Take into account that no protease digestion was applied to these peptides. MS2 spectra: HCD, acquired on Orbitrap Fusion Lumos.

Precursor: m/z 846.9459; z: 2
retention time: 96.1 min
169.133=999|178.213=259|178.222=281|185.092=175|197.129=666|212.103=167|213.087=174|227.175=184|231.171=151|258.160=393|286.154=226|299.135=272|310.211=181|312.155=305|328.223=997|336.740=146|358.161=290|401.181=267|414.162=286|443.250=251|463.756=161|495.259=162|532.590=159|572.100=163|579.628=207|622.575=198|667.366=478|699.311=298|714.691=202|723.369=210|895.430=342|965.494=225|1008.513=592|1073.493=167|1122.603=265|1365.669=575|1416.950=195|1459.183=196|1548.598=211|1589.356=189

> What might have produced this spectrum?
WVDPNSPVLLEDPVL (prob. 99%)

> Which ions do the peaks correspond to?
231.171	y2
258.160	a2
286.154	b2
299.135	internal-PNS
310.211	y3-H2O
312.155	internal-VDP
328.223	y3
358.161	internal-LED
401.181	b3
414.162	internal-DPNS
443.250	y4
495.259	internal-PNSPV
667.366	y6-H2O
699.311	b6
895.430	b8
1008.513	b9
1365.669	b12

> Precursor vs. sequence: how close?
From the calculated m/z, 846.9458, an error of +0.1 ppm follows.

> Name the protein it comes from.
Aldo-keto reductase family 1 member C1 (AKR1C1, Q04828), residues 227 to 241; number of other genes with the same peptide: 3.